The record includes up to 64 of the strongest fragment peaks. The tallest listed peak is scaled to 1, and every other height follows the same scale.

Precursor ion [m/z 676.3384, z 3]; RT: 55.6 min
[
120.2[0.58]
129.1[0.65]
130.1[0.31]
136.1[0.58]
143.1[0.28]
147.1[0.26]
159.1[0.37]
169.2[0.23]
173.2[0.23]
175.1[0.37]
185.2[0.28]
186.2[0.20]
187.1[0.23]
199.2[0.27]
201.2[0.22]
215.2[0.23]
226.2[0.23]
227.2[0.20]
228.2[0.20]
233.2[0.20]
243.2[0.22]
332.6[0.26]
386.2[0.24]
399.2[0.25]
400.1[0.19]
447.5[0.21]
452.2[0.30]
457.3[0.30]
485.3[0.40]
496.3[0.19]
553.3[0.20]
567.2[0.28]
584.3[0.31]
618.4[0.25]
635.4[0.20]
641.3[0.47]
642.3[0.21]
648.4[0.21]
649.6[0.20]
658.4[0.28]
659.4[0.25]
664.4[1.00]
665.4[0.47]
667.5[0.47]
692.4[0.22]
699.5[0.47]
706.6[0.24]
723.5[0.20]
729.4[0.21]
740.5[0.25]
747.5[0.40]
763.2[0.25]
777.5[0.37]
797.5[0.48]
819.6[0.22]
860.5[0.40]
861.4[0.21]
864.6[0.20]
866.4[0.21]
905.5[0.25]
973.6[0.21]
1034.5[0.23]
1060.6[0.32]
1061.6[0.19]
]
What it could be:
- [+57.0215]-C[+57.0215]PAVVGVGPVEQLPDYNR, 0.70
Assignments:
imm. Y 136.1
y1 175.1
b3 386.2
y3 452.2
a4 457.3
b4 485.3
y4 or y9^2 567.2
b5 584.3
b6 641.3
b6 13C 642.3
y5 664.4
y5 13C 665.4
b7 740.5
y6 777.5
b8 797.5
y7 or y17^2 905.5
y8 1034.5

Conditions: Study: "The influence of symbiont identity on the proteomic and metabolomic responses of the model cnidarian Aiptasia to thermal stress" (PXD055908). The biological source of the sample is Exaiptasia diaphana. Conditions of this sample: material: host tissue fraction (symbionts removed). Digestion protease: trypsin. The mass spectrometer used was Orbitrap Fusion Lumos, with HCD as the fragmentation method. Low-resolution MS/MS; allow 0.5 m/z on fragment masses.